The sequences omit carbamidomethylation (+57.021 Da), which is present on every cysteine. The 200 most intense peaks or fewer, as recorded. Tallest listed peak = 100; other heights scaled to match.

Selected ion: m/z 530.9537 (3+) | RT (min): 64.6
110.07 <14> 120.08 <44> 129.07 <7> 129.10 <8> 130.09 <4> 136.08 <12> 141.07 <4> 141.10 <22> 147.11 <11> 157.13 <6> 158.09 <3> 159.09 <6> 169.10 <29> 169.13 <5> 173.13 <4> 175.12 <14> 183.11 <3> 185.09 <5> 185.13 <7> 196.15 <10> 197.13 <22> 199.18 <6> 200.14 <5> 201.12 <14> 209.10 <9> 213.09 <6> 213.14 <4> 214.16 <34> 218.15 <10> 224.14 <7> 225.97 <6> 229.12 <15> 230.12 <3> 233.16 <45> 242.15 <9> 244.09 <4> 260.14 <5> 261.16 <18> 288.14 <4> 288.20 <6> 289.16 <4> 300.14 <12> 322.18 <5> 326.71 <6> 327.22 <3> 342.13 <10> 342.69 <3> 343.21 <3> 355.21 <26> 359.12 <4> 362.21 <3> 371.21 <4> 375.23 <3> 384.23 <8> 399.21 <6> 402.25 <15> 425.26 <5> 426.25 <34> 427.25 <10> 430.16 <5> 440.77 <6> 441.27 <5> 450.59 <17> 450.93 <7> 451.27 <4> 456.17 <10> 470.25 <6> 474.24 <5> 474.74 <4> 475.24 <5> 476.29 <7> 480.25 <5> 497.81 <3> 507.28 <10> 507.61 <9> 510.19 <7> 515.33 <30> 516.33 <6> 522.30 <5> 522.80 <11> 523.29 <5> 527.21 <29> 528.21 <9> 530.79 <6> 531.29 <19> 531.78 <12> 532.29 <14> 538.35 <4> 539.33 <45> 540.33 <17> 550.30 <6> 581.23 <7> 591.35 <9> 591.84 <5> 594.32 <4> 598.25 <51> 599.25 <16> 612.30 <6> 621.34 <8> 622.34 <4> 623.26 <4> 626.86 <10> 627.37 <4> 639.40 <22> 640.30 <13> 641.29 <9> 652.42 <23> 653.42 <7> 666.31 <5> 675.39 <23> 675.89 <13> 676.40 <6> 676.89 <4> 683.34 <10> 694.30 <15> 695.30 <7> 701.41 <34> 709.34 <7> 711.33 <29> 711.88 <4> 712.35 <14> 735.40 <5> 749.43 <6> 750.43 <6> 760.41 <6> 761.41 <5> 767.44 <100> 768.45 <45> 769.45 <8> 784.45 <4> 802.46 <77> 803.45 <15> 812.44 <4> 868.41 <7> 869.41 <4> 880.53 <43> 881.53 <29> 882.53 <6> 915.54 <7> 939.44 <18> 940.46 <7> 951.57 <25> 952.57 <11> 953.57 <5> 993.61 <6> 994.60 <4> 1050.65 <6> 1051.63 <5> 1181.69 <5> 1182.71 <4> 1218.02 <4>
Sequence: APDENALIDLLAHAK (almost certain)
Molecular formula: C70H115N19O23 | Theoretical neutral mass: 1589.8413 Da | Intensity explained: 49% | Backbone bonds with an ion: 12 of 14 | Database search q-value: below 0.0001 | Precursor neutral mass: 1589.839 Da
Peak labels:
110.07,immonium H
129.10,y1-H2O+
130.09,y1-NH3+
141.10,a2+
147.11,y1+
157.13,internal AL-CO
169.10,b2+
185.09,internal PD-CO
185.13,internal AL
200.14,y2-H2O+
201.12,y2-NH3+
209.10,internal AH
213.09,internal PD
218.15,y2+
229.12,internal ID
230.12,internal ID 13C
326.71,y6++
342.13,internal PDE
355.21,y3+
359.12,internal DEN
384.23,y7++
426.25,y4+
427.25,y4+ 13C
430.16,internal DENA
440.77,y8++
456.17,internal PDEN
507.28,y14+++
507.61,y14+++ 13C
510.19,b5-NH3+
522.30,y5-NH3+
527.21,b5+
528.21,b5+ 13C
539.33,y5+
540.33,y5+ 13C
581.23,b6-NH3+
598.25,b6+
599.25,b6+ 13C
640.30,internal PDENAL
641.29,internal PDENAL 13C
652.42,y6+
653.42,y6+ 13C
683.34,a7+
694.30,b7-NH3+
695.30,b7-NH3+ 13C
711.33,b7+
711.88,y13++
749.43,y7-H2O+
760.41,y14++
767.44,y7+
768.45,y7+ 13C
769.45,y7+ 13C2
880.53,y8+
881.53,y8+ 13C
882.53,y8+ 13C2
939.44,b9+
993.61,y9+
Probably co-isolated: FLTWLLNR, charge 2, m/z 531.81; its peaks: y1+ 175.12, b2+ 261.16, y2+ 289.16, b3+ 362.21, y3+ 402.25, y4+ 515.33, y5+ 701.41, y6+ 802.46, y7+ 915.54

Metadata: This one is from Scophthalmus maximus. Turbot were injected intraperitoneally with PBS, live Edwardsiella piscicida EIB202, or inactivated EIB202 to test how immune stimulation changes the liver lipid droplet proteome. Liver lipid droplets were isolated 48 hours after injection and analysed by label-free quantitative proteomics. Experimental condition: material: liver lipid droplets; time: 48 hours post-injection; treatment: PBS injection (control). The proteins had been digested by trypsin. Instrument: Q Exactive HF; fragmentation: HCD.